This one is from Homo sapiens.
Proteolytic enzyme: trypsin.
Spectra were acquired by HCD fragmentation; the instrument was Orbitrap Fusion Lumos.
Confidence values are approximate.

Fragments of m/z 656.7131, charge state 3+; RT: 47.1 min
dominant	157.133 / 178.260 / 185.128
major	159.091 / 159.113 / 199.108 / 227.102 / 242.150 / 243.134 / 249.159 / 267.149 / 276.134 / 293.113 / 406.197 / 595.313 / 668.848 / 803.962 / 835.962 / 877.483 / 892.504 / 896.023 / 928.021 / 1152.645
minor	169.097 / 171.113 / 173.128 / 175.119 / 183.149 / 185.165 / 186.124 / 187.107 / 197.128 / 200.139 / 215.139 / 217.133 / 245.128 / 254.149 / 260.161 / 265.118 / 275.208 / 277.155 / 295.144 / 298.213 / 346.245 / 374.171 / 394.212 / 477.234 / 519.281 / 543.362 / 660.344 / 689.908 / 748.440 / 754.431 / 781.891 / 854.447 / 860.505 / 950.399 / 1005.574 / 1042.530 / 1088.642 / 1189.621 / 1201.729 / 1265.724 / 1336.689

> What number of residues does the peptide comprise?
17 amino acid residues.

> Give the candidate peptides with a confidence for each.
IAIYELLFKEGVM(ox)VAKK
Assignment confidence: 99%

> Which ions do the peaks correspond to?
mz,ion
185.128,b2
157.133,a2
406.197,internal-IYE
835.962,y14^2
892.504,y15^2
928.021,y16^2
803.962,y14-CH4SO^2
896.023,y16-CH4SO^2
877.483,y8
1152.645,y10
275.208,y2
860.505,y15-CH4SO^2
1005.574,y9
298.213,b3
748.440,y7
754.431,y13^2
519.281,internal-IYEL
477.234,internal-AIYE
1088.642,y10-CH4SO
689.908,y12^2
346.245,y3
1265.724,y11
1201.729,y11-CH4SO

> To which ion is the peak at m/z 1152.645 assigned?
Assignment for m/z 1152.645: y10, i.e. the last 10 residues (FKEGVMVAKK), charge 1+.

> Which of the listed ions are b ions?
b2 and b3.

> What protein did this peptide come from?
Small ribosomal subunit protein eS10 (RPS10, P46783), residues 9 to 25.

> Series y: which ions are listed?
y2, y3, y7, y8, y9, y10, y11, y12, y13, y14, y15 and y16.